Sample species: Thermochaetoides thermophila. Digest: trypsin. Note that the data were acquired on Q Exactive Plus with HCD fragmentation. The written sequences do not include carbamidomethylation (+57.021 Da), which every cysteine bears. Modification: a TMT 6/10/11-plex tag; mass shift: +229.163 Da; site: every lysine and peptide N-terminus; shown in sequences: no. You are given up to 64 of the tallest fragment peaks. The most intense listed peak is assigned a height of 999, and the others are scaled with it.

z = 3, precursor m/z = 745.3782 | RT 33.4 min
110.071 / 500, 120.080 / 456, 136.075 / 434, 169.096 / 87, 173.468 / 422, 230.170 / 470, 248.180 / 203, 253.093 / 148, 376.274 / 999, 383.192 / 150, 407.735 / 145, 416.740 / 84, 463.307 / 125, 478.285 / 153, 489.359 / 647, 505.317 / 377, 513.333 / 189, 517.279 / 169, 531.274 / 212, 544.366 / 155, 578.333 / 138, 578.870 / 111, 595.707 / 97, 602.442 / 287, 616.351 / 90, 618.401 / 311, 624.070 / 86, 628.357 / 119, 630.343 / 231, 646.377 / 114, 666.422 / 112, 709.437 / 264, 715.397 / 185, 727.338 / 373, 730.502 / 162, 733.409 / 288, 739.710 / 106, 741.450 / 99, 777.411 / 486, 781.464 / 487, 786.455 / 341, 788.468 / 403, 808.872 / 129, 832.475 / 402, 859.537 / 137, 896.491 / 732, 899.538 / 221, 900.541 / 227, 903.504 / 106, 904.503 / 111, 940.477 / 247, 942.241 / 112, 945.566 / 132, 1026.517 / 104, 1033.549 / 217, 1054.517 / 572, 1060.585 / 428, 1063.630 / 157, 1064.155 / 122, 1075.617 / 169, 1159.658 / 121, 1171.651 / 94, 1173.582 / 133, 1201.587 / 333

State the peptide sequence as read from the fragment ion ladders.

At charge 3+, a precursor m/z of 745.3782 gives a neutral mass of 2233.113 Da.

y series | from C-terminus | start H2O + H+ (19.018):
y1 376.274: +357.256 = K(+229.16)
y2 505.317: +129.043 = E
y3 618.401: +113.084 = L/I
y4 781.464: +163.063 = Y
y5 896.491: +115.027 = D
y6 1033.549: +137.058 = H
Beyond the last y ion, up to the whole peptide (MH+): 1200.57 = a gap, left open

b ladder from the N-terminus, baseline proton = 1.007:
b2 531.274: +530.267 = a gap, perhaps D + W, after taking off the terminal +229.16
b3 630.343: +99.069 = V
b4 777.411: +147.068 = F
b5 940.477: +163.066 = Y
b6 1054.517: +114.040 = N
b7 1201.587: +147.070 = F

Combined: [gap 530.267]VFYNFHDYLEK. These steps give only the mass of each gap. Mass does not tell L from I, so L stands for either.

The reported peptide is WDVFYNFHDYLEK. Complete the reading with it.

Gap 530.267 -> (tmt)-WD (530.269)
Calculated mass 2233.125 Da; observed 2233.113 Da.

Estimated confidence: 99%
Marked peaks:
110.071 → imm. H
120.080 → imm. F
136.075 → imm. Y
230.170 → whole tag
253.093 → int(HD)
376.274 → y1
505.317 → y2
517.279 → y6 2+
531.274 → b2
618.401 → y3
630.343 → b3
727.338 → b9 2+
739.710 → p-NH3 3+
777.411 → b4
781.464 → y4
808.872 → b10 2+
896.491 → y5
940.477 → b5
1026.517 → a6
1033.549 → y6
1054.517 → b6
1201.587 → b7